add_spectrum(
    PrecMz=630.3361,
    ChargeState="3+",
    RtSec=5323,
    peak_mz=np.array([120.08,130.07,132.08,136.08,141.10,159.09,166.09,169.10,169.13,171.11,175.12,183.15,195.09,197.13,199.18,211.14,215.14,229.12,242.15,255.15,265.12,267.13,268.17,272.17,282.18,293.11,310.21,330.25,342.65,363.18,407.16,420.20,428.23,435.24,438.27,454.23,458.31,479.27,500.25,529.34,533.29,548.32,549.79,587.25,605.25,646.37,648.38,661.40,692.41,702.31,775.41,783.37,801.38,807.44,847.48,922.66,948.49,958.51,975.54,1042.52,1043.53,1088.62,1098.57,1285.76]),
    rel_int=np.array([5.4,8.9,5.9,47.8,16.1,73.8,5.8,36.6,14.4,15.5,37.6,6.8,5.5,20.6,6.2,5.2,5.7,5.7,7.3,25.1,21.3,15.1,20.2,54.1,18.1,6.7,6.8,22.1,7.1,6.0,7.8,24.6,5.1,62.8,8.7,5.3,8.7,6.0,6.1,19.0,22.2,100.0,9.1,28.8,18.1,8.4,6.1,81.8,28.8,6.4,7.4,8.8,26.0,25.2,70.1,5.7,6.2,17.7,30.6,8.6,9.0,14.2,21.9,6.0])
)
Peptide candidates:
1. YEGGPTPVLQWLLYPR (0.99)
Modifications: none; Elemental formula: C91H133N21O23; Theoretical neutral mass: 1887.9883 Da; Bond coverage: 11 of 15; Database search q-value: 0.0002; Organism: Mycobacterium tuberculosis; Neutral mass: 1887.986 Da; Order not shown by the fragments: Y1-E2, G3-T6
Marked peaks: 136.08: imm Y, 159.09: imm W, 169.13: internal PV-28, 175.12: y1, 197.13: internal PV, 242.15: internal LQ, 255.15: y2-17, 265.12: a2, 272.17: y2, 293.11: b2, 310.21: internal PVL, 428.23: internal LQW, 435.24: y3, 438.27: internal PVLQ, 548.32: y4, 587.25: b6-18, 605.25: b6, 661.40: y5, 702.31: b7, 783.37: b8-18, 801.38: b8, 847.48: y6, 958.51: y7-17, 975.54: y7, 1042.52: b10, 1043.53: b10 M+1, 1088.62: y8

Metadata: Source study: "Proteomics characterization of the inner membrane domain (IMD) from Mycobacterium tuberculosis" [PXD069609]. Species: Mycobacterium tuberculosis TBR27. Recorded for this sample: material: inner membrane domain fraction; medium: Middlebrook 7H9 with OADC. The peptides result from digestion with trypsin. Instrument for these spectra: Q Exactive.